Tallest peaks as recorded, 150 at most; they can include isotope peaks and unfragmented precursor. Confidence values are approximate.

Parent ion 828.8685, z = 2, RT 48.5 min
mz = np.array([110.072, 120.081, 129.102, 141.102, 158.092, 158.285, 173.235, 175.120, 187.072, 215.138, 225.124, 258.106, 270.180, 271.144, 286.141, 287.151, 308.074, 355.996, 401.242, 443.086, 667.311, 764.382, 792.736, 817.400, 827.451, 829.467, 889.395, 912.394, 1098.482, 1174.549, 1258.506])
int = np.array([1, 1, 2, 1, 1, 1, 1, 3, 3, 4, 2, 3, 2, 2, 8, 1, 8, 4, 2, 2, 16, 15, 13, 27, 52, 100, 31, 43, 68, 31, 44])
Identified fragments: [(175.120, "y1"), (912.394, "y9"), (1098.482, "y10"), (1258.506, "y11"), (187.072, "b2"), (286.141, "b3"), (158.092, "y1-NH3"), (120.081, "F immonium")]
Putative IDs:
- GEVLC(+57.02)WSSAGAC(+57.02)GFR	confident, 99%
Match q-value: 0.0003 | Protein: Small ribosomal subunit protein uS11c (rps11, Q7YKX3) | Protein positions: 40-54 | Taxon: Chlamydomonas reinhardtii | Precursor neutral mass: 1655.722 Da | Order not fixed by the main ion series: G1-E2, S7-F14

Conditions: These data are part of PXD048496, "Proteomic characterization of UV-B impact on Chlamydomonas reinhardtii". Organism of origin: Chlamydomonas reinhardtii. Conditions of this sample: material: cells, membrane-enriched pellet; treatment: UV-B; time: 16 h; medium: High Salt Medium. Peptides were produced with trypsin as the protease. The peptides were measured on Q Exactive HF.